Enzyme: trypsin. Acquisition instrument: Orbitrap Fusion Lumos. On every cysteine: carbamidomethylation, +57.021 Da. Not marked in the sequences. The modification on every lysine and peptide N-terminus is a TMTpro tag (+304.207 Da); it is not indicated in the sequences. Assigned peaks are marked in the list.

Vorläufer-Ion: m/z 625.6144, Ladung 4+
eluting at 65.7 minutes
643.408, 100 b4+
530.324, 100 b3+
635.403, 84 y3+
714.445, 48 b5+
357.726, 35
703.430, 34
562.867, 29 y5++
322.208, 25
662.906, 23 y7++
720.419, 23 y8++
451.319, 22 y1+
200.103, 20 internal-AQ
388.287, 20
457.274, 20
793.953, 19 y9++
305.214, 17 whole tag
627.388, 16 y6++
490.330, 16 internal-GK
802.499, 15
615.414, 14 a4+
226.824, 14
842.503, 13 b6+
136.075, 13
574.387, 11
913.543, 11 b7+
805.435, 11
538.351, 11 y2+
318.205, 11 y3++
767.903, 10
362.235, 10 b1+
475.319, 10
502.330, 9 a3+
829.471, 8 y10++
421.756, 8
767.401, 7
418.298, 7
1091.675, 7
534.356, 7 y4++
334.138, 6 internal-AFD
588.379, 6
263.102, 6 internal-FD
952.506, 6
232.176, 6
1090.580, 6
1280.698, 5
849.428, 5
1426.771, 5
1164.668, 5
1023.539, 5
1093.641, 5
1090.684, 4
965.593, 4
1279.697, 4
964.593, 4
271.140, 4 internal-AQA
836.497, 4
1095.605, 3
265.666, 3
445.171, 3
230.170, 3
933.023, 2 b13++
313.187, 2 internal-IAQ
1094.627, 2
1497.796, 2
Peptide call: GPAIAQAFDAEGKPSK
ID confidence: secure, 99%
Other candidates: n/a
Theoretical neutral mass: 2498.4315 Da
Precursor mass error: -1.2 ppm
Measured neutral mass: 2498.428 Da
Apparently also in the isolation window: IGVEVYGVSTDTHFTHK [z=4] - 475.319 [b2+], 574.387 [b3+], 588.379 [y2+], 703.430 [b4+], 802.499 [b5+], 836.497 [y4+]